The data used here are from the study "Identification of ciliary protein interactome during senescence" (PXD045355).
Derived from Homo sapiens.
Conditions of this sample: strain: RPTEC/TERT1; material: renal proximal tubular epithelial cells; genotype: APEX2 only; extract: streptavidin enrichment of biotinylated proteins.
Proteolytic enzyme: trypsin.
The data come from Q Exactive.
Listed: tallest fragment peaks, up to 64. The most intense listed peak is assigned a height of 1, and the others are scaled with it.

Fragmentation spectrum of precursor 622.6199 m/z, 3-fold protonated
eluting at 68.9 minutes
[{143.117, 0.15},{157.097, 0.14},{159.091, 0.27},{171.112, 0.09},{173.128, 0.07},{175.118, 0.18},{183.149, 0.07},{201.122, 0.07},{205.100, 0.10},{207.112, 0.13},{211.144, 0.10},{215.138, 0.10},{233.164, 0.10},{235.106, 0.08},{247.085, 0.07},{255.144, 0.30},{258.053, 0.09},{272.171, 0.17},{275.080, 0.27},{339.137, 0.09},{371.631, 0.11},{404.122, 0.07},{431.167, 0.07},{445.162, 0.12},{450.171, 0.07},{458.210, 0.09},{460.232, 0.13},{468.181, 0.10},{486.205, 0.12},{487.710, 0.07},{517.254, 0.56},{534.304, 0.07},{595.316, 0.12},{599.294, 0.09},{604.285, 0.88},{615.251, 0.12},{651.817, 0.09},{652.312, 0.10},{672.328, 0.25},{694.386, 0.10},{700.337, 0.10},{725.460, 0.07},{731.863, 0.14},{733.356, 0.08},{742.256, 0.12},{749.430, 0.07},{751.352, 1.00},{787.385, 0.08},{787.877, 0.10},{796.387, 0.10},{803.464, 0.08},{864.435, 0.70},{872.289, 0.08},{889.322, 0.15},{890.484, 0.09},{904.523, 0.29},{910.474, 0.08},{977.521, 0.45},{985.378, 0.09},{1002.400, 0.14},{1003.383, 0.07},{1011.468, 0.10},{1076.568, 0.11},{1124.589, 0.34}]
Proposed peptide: NC[Carbamidomethyl]ESGGHFIIFSGGMPR (almost certain)
Mods: carbamidomethylation on C2
Elemental formula: C80H120N24O24S2
Share of listed intensity explained: 63%
Bonds covered: 11 of 16
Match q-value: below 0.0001
Residues the ladder does not order: N1-C2, S4-H7, G14-M15
Peak annotations: y1 (175.118); int FS-CO (207.112); int FS (235.106); a2 (247.085); y2-NH3 (255.144); b2-NH3 (258.053); y2 (272.171); b2 (275.080); int SGGH (339.137); b7²⁺ (371.631); b3 (404.122); b8²⁺ (445.162); y4 (460.232); y5 (517.254); y6 (604.285); y14²⁺ (731.863); b7 (742.256); y7 (751.352); y15-H2O²⁺ (787.385); y15-NH3²⁺ (787.877); y15²⁺ (796.387); y8 (864.435); b8-NH3 (872.289); b8 (889.322); y9 (977.521); b9-NH3 (985.378); b9 (1002.400); y10 (1124.589)